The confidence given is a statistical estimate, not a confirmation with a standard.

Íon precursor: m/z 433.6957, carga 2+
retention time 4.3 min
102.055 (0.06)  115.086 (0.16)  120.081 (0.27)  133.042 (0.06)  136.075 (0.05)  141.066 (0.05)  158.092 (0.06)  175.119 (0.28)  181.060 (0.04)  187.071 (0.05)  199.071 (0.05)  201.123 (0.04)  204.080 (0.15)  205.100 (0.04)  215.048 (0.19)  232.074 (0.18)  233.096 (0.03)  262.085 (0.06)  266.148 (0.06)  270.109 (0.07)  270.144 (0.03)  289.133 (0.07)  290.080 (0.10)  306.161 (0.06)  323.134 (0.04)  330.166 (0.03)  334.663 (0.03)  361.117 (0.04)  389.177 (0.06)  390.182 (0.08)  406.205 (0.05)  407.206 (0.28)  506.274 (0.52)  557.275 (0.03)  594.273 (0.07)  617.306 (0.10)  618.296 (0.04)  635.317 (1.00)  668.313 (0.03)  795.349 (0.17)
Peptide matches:
1) AC[Carbamidomethyl]EVTMR - very strong
Mods: carbamidomethylation on C2 | Chemical formula: C33H59N11O12S2 | Monoisotopic mass: 865.3786 Da | Intensity explained: 72% | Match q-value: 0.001 | Residues the ladder does not order: none
Ions assigned:
635.317  y5+
506.274  y4+
407.206  y3+
175.119  y1+
232.074  b2+
795.349  y6+
204.080  a2+
617.306  y5-H2O+
290.080  int. C[Carbamidomethyl]E
390.182  y3-NH3+
289.133  y2-NH3+
158.092  y1-NH3+
102.055  imm(E)
133.042  imm(C(cam))
262.085  int. C[Carbamidomethyl]E-CO
306.161  y2+
205.100  int. TM-CO
361.117  b3+
618.296  y5-NH3+
201.123  int. VT
330.166  int. EVT
233.096  int. TM

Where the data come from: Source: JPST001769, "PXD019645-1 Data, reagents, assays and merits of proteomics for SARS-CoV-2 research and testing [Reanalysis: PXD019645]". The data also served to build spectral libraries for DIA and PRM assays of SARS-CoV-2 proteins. Protein digestion was performed with trypsin. MS used: Orbitrap Fusion Lumos.